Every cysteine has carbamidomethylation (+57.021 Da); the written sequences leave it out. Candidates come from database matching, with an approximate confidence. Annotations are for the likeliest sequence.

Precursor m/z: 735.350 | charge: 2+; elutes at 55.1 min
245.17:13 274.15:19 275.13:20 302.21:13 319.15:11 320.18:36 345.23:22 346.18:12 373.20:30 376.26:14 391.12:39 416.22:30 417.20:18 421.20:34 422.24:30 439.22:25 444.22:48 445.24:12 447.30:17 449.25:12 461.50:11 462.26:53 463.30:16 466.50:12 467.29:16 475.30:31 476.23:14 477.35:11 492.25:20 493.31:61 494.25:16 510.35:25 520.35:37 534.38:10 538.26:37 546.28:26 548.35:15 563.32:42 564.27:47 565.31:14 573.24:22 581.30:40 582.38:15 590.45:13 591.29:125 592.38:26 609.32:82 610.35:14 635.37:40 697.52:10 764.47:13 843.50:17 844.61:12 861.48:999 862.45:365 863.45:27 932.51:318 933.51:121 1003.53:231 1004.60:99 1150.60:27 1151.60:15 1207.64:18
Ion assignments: 320.18 b3, 376.26 y4, 439.22 a4, 493.31 y11-H2O++, 510.35 a5, 520.35 b5-H2O, 538.26 b5, 548.35 y6, 581.30 a6, 591.29 b6-H2O, 609.32 b6, 610.35 b6 isotope, 635.37 y7, 861.48 y9, 862.45 y9 isotope, 932.51 y10, 933.51 y10 isotope, 1003.53 y11, 1004.60 y11 isotope, 1150.60 y12, 1151.60 y12 isotope
Candidate: FN[Deamidated]GFAAPESATSAAK (very likely, 95%)
Calculated monoisotopic mass: 1468.6834 Da
Intensity explained: 75%
Bond coverage: 7 of 14
Species: Mesomycoplasma hyopneumoniae
Neutral mass: 1468.685 Da
Residues whose order the peaks leave open: F1-G3, P7-E8, A10-T11, S12-K15

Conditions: Organisms in this study: Mesomycoplasma hyopneumoniae 232 and Mycoplasma feriruminatoris. Experimental condition: strain: 232; material: cells; medium: Hayflick medium without glucose with 0.5% sodium pyruvate; time: 48 h growth. The digestion used trypsin. The spectra come from LTQ Orbitrap Velos, and fragmentation was by CID. Fragment masses are of low resolution, good to about 0.5 m/z.